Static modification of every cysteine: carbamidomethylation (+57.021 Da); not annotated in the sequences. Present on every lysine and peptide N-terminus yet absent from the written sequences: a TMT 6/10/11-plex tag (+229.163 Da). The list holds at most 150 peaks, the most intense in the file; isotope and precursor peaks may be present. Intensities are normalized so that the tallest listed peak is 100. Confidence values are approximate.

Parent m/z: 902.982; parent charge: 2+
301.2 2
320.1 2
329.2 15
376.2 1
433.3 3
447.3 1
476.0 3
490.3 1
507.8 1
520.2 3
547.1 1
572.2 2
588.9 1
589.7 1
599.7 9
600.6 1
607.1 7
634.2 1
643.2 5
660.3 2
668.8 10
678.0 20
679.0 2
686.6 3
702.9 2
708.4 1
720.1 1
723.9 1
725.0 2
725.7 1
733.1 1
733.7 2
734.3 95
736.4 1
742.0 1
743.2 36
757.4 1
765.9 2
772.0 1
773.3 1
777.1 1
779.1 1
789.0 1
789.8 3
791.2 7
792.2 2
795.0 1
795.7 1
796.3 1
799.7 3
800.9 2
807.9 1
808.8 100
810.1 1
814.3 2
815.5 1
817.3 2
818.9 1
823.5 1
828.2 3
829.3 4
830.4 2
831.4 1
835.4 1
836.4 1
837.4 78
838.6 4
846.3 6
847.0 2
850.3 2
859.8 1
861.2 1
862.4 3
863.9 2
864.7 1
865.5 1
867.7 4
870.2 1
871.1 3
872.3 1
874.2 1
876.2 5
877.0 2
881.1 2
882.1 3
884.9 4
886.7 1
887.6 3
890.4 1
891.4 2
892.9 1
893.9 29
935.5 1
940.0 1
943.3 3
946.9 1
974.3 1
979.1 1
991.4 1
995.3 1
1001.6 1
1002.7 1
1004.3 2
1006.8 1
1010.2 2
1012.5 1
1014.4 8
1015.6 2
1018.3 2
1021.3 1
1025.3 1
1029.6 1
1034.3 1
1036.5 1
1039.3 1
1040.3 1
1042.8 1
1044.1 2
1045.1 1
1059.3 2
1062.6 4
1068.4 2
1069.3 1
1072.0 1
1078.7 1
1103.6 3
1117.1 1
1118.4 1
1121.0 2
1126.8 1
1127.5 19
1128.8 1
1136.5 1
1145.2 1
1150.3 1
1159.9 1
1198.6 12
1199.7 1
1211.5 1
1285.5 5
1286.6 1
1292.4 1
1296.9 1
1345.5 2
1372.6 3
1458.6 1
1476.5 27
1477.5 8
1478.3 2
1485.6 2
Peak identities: y4 at 433.3 | y5 at 520.2 | y6 at 607.1 | y7 at 678.0 | y8 at 791.2 | y9 at 862.4 | y15 at 1476.5 | b1 at 329.2 | b5 at 743.2 | b7 at 943.3 | b8 at 1014.4 | b9 at 1127.5 | b10 at 1198.6 | b11 at 1285.5 | b12 at 1372.6 | b13 at 1485.6 | b5-H2O at 725.0 | parent-H2O 2+ at 893.9 | y7 M+1 at 679.0 | y8 M+1 at 792.2 | b10 M+1 at 1199.7 | b11 M+1 at 1286.6 | y15 M+1 at 1477.5
Possible sequences:
1. VPSTEAEALASSLMGL [firm]
Modifications: only the fixed ones
Elemental formula: C75[13C]4H134N17[15N]O27S
Calculated mass: 1803.9491 Da
Bond coverage: 9 of 15
From protein: Rab GDP dissociation inhibitor beta (Gdi2, Q61598)
Neutral mass: 1803.949 Da
Peptide ends: one end was not made by the enzyme

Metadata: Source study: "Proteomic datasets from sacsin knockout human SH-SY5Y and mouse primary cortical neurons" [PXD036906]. organism=Mus musculus. Protease: trypsin. Fragmented using CID. Expect fragment mass errors of up to 0.5 m/z.